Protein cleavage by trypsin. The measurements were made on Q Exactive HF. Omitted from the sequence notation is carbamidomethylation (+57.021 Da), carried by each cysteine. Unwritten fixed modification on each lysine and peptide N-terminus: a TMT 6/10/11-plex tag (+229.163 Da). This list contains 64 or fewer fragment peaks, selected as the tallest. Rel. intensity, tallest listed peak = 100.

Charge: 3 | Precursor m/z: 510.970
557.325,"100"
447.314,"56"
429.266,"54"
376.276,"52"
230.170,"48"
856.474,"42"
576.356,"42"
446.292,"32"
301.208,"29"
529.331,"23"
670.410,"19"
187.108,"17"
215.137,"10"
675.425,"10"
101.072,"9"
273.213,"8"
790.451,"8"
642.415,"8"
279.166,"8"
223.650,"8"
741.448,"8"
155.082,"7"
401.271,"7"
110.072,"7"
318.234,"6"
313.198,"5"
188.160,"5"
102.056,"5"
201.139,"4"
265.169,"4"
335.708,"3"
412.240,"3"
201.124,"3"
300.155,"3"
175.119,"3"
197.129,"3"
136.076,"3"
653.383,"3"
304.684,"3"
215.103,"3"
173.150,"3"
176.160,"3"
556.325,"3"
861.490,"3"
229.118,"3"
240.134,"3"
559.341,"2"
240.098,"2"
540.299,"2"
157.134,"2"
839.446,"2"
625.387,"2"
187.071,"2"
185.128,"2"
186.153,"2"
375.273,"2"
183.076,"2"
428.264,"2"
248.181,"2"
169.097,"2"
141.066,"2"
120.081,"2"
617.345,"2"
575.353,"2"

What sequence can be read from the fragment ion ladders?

The neutral mass is 1529.888 Da for the 3+ precursor at m/z 510.970.

y ions in order from the C-terminus, measured from water plus a proton (19.018):
y1 376.276: +357.258 = K(+229.16)
y2 447.314: +71.038 = A
y3 576.356: +129.042 = E
y4 675.425: +99.069 = V
y5 790.451: +115.026 = D
y6 861.490: +71.039 = A
From: last y ion; to: whole peptide (MH+); difference: 669.41 = unidentified residues

Reading from the N-terminal end, the b series starts at a proton (1.007):
b1 301.208: +300.201 = A with the terminal +229.16
b2 429.266: +128.058 = Q
b3 557.325: +128.059 = Q
b4 670.410: +113.085 = L/I
b5 741.448: +71.038 = A
b6 856.474: +115.026 = D

The match is AQQLADVEAK (calculated mass 1529.882 Da). The mass differences alone cannot distinguish L from I.

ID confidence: near certain, 99%
Fragment assignments:
376.28 y1+
447.31 y2+
576.36 y3+
675.43 y4+
790.45 y5+
861.49 y6+
301.21 b1+
429.27 b2+
557.33 b3+
670.41 b4+
741.45 b5+
856.47 b6+
412.24 b2-NH3+
540.30 b3-NH3+
653.38 b4-NH3+
839.45 b6-NH3+
273.21 a1+
401.27 a2+
529.33 a3+
642.42 a4+
157.13 int(LA-CO)
185.13 int(LA)
187.07 int(AD)
187.11 int(DV-CO)
201.12 int(VE-CO)
215.10 int(DV)
229.12 int(VE)
300.16 int(LAD)
101.07 Q immonium
102.06 E immonium
230.17 cleaved tag